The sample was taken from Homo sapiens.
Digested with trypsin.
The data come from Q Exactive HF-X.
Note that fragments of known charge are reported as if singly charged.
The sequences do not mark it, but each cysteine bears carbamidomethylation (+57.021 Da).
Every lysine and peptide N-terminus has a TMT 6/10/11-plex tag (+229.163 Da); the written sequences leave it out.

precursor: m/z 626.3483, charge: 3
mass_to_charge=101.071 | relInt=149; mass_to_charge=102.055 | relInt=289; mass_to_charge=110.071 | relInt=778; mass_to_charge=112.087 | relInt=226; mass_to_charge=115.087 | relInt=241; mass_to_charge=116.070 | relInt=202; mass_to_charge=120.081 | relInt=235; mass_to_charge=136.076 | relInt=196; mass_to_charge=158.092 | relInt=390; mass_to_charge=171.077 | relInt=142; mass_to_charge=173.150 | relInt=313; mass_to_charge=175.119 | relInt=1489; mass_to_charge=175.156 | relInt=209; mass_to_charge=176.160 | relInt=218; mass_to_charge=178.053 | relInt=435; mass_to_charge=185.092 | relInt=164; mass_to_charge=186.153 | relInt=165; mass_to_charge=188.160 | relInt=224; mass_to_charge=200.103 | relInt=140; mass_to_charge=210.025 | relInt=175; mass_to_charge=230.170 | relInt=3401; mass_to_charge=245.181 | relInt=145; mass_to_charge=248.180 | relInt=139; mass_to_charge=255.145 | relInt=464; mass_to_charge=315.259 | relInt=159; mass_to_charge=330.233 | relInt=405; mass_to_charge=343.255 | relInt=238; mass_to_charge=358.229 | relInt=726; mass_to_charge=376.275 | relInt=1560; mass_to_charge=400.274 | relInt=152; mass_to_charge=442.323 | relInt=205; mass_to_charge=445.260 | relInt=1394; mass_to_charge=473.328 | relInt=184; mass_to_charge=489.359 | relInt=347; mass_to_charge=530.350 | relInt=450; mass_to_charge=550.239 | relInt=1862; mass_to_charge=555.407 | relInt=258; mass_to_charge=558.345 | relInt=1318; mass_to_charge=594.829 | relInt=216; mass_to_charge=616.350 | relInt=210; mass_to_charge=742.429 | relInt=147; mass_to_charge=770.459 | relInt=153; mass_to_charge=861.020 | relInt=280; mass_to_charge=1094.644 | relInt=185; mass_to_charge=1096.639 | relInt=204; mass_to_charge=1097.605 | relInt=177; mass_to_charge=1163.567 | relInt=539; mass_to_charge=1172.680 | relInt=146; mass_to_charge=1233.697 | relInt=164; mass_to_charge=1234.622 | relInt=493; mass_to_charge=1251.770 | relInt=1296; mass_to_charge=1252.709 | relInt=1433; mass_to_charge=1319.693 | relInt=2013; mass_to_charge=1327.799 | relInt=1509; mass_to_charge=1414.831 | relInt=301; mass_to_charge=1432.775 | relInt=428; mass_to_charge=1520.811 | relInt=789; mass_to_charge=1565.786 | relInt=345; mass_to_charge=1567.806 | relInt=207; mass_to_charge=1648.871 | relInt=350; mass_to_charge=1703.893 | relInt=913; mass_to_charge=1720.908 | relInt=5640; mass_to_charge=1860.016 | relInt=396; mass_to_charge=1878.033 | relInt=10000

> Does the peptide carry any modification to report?
No reportable modification.

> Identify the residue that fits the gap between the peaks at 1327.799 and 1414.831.
Spacing 87.032 -> serine (S), residue mass 87.032.

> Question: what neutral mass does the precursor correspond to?
1876.023 Da, which is the difference m/z − 1.00728 multiplied by 3.

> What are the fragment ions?
175.12,y1 +R
550.24,y4 +SCQ
1319.69,y9
1432.78,y10 +L
358.23,b1 +Q
445.26,b2 +S
558.35,b3 +L
742.43,b5 +PS
1327.80,b8 +LKD
1414.83,b9 +S
158.09,y1-NH3
330.23,a1
530.35,a3
770.46,PSLKD internal
101.07,immonium Q
112.09,immonium R-NH3
230.17,whole tag

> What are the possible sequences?
QSLPSLKDSCQR
How sure: 0.99

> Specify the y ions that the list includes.
y1, y4, y9 and y10.

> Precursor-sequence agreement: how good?
Theoretical m/z = 626.3487, thus error = -0.6 ppm.